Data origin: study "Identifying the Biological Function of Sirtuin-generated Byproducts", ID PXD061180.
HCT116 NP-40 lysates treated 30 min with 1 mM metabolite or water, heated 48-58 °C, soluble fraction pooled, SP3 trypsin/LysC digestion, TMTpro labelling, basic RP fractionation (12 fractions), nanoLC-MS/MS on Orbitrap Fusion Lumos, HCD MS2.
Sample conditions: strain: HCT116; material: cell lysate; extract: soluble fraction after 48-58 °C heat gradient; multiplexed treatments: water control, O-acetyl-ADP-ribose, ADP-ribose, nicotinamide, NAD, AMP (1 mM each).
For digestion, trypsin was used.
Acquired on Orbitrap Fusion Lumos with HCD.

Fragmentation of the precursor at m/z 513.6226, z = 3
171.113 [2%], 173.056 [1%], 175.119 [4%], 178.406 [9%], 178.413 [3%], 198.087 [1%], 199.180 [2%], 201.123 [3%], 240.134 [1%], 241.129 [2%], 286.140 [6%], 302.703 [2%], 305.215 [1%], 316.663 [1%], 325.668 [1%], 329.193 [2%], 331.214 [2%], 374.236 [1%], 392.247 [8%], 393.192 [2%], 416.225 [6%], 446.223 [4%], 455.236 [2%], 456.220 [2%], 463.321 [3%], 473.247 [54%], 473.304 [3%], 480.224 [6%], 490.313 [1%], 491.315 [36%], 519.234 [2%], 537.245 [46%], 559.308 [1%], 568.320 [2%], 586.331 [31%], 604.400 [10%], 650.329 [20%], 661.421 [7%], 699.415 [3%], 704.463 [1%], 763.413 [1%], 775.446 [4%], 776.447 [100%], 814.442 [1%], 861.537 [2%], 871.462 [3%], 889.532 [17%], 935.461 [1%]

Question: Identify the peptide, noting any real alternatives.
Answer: (+304.21)-SVLGDILGSAM(+15.99)R
How sure: secure, 99%
Close rivals: none in contention

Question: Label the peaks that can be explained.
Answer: y1 = 175.119; y3 = 393.192; y4 = 480.224; y5 = 537.245; y6 = 650.329; y6 2+ = 325.668; y7 = 763.413; y9 = 935.461; b1 = 392.247; b2 = 491.315; b3 = 604.400; b4 = 661.421; b5 = 776.447; b6 = 889.532; y3-CH4SO = 329.193; y4-CH4SO = 416.225; y5-CH4SO = 473.247; y5-H2O = 519.234; y6-CH4SO = 586.331; y6-H2O 2+ = 316.663; y7-CH4SO = 699.415; y8-CH4SO = 814.442; y9-CH4SO = 871.462; b2-H2O = 473.304; a2 = 463.321; a6 = 861.537; internal-LG = 171.113; internal-GD = 173.056; internal-LGD = 286.140; intact tag = 305.215

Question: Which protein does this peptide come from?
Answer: Alpha-2-macroglobulin (A2M, Q7SIH1, Bos taurus), residues 986 to 997.

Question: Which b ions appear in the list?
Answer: b1, b2, b3, b4, b5 and b6.

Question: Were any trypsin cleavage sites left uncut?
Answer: Zero.